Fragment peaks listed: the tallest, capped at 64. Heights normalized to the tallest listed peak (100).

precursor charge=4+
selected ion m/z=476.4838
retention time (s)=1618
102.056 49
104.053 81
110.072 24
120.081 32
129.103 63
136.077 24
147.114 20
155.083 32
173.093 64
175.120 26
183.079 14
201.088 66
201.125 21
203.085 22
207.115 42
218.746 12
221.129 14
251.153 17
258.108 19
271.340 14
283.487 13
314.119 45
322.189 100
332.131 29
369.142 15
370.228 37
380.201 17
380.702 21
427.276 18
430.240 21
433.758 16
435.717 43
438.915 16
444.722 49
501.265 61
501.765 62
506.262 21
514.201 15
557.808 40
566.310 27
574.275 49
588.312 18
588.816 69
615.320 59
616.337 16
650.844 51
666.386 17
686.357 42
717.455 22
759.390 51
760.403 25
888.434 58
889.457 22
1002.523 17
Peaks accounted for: {"322.189": "y2", "104.053": "immonium M", "201.088": "b2", "173.093": "a2", "501.765": "y8^2 13C", "501.265": "y8^2", "615.320": "y10^2", "888.434": "y7", "759.390": "y6", "650.844": "y11^2", "102.056": "a1", "574.275": "y4", "444.722": "y7^2", "314.119": "b3-18", "435.717": "y7-18^2", "686.357": "y12^2", "557.808": "y9^2", "120.081": "immonium F", "332.131": "b3", "175.120": "y1", "110.072": "immonium H", "203.085": "internal AM", "258.108": "internal AAD", "380.201": "y6^2", "514.201": "b5-18", "183.079": "b2-18"}
Assignment: EAMAEAADLLEGKHDFR
Estimated probability: 0.99
Competing matches: n/a
PTMs: none; Elemental formula: C81H127N23O28S; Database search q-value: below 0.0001; From protein: tRNA pseudouridine synthase A (truA, A0A8S0VVW8); Residues the ladder does not order: E1-A2, A4-E5, G12-K13, H14-D15

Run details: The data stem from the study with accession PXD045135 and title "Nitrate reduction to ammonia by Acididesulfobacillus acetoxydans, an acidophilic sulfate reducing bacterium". The sample material stems from Acididesulfobacillus acetoxydans. Sample details: strain: DSM 29876; material: cells; medium: anoxic basal medium with glycerol and yeast extract; time: mid-exponential phase; treatment: nitrate as electron acceptor (20 mM nitrate). Protein cleavage by trypsin. Acquisition details: instrument Orbitrap Exploris 480, fragmentation HCD.